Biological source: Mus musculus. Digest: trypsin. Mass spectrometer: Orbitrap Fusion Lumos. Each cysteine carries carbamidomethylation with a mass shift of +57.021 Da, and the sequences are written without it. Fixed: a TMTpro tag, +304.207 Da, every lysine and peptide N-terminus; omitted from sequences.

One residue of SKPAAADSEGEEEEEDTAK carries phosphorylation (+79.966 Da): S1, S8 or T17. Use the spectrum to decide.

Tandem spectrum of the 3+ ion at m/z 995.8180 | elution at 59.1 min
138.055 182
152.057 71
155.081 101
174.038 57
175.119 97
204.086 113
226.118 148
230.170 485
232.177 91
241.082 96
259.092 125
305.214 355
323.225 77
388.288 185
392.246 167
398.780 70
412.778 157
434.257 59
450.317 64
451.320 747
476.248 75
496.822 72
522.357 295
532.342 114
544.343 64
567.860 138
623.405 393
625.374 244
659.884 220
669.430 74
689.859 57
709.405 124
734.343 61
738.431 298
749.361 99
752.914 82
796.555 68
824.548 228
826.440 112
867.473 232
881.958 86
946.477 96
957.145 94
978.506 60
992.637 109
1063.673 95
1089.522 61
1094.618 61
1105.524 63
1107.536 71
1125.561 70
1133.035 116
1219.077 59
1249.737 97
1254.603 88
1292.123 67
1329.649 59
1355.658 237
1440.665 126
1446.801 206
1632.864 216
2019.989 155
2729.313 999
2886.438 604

Modification site S8, peptide SKPAAADS(ph)EGEEEEEDTAK. For b1 at 392.246, b7^2 at 625.374 and b2 at 824.548, S8 gives a match and placement on S1 gives none. y3 at 623.405, y4 at 738.431 and y5 at 867.473 can be matched with the modification on S8, but not with it on T17.

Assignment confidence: confident, 99%
Labelled peaks: internal-EE-H2O at 241.082, internal-EE at 259.092, tag ion at 305.214, b1 at 392.246, b2^2 at 412.778, y1 at 451.320, b4^2 at 496.822, y2 at 522.357, b5^2 at 532.342, b6^2 at 567.860, y3 at 623.405, b7^2 at 625.374, b8-H3PO4^2 at 659.884, y4 at 738.431, b10-H3PO4^2 at 752.914, a2 at 796.555, b2 at 824.548, y5 at 867.473, b12-H3PO4^2 at 881.958, b13-H3PO4^2 at 946.477, y6-H2O at 978.506, b4 at 992.637, b5 at 1063.673, y7 at 1125.561, b16-H3PO4^2 at 1133.035, b18-H3PO4^2 at 1219.077, b7 at 1249.737, y8 at 1254.603, y10 at 1440.665